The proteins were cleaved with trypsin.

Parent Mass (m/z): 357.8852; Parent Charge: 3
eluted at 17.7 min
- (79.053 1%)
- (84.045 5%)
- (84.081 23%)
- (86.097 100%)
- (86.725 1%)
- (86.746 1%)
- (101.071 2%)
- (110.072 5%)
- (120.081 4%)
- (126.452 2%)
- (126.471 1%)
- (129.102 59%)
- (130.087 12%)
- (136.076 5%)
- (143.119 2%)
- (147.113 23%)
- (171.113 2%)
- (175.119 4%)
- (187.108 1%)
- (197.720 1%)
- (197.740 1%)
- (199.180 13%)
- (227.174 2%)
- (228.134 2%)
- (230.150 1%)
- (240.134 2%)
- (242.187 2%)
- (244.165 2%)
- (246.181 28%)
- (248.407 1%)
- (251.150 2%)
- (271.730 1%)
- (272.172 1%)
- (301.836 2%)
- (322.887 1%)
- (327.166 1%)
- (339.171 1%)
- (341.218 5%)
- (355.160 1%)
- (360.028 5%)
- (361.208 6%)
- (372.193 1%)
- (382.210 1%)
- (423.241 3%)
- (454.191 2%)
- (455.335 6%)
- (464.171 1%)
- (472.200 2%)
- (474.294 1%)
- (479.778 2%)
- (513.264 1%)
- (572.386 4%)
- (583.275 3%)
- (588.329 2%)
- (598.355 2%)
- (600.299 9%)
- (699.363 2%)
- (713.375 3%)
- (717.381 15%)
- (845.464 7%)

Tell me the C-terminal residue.
Lysine, written K.

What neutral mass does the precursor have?
The value is 1070.634 Da, the product of (m/z − 1.00728) and 3.

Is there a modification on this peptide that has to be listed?
No, none to report.

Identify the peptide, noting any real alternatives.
{"LIKENIDVK": "99%"}

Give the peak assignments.
84.045: imm(E-H2O)
84.081: imm(K-NH3)
86.097: imm(L/I)
129.102: y(1)-H2O+
130.087: y(1)-NH3+
147.113: y(1)+
199.180: a(2)+
227.174: b(2)+
228.134: internal NI
242.187: internal IK
246.181: y(2)+
361.208: y(3)+
423.241: y(7)++
472.200: internal ENID
474.294: y(4)+
479.778: y(8)++
588.329: y(5)+
598.355: b(5)+
699.363: y(6)-H2O+
717.381: y(6)+
845.464: y(7)+

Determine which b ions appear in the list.
b2 and b5.

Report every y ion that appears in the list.
y1, y2, y3, y4, y5, y6, y7 and y8.

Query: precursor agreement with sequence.
Theoretical m/z 357.8851; mass error +0.2 ppm.